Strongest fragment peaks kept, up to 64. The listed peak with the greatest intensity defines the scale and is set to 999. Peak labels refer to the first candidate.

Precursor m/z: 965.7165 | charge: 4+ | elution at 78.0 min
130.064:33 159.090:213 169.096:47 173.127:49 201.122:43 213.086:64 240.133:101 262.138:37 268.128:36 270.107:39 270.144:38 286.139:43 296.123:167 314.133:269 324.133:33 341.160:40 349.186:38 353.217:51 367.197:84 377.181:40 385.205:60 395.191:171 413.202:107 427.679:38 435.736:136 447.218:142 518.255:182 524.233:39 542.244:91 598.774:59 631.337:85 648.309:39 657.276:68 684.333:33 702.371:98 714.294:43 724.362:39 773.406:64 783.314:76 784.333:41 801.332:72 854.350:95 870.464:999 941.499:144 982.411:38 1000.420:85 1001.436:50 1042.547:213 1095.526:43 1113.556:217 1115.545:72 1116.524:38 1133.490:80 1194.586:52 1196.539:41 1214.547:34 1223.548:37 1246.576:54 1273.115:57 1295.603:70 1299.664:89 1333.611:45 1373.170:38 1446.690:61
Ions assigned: nothing assigned
Assignment: none found
Neutral mass: 3858.837 Da

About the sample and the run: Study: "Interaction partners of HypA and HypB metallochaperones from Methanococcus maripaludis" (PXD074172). In terms of species, the sample is from Methanococcus maripaludis. The proteins had been digested by trypsin. Data acquired on Orbitrap Fusion Lumos.